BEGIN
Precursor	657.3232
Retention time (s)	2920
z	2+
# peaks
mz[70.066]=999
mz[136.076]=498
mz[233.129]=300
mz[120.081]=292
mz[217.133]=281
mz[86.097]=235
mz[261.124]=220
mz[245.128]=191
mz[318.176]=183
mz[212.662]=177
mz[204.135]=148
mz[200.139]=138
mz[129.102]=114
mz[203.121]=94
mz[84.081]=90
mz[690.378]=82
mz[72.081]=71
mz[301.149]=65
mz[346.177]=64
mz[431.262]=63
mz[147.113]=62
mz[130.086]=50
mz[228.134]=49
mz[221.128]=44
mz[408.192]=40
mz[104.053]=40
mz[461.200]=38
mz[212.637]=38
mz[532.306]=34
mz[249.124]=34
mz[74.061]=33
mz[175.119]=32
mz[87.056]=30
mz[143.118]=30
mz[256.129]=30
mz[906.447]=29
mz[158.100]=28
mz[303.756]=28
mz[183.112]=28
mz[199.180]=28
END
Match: YPFTDGTTLNGK 99%
Elemental formula: C59H88N14O20 | Theoretical neutral mass: 1312.6299 Da | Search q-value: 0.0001 | Taxon: Fructobacillus tropaeoli | Observed mass: 1312.632 Da
Ions assigned: 70.07 Imm-P | 74.06 Imm-T | 84.08 Imm-K-17 | 86.10 Imm-L/I | 87.06 Imm-N | 120.08 Imm-F | 129.10 y1-18 | 130.09 y1-17 | 136.08 Imm-Y | 147.11 y1 | 200.14 internal LN-28 | 204.14 y2 | 217.13 internal PF-28 | 221.13 internal FT-28 | 228.13 internal LN | 233.13 a2 | 245.13 internal PF | 249.12 internal FT | 261.12 b2 | 301.15 y3-17 | 318.18 y3 | 346.18 internal PFT | 408.19 b3 | 431.26 y4 | 461.20 internal PFTD | 532.31 y5 | 690.38 y7 | 906.45 y9

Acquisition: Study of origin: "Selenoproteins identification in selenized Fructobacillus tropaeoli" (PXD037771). Organism of origin: Fructobacillus tropaeoli. Protein digestion was performed with trypsin. Acquired on Q Exactive HF with HCD.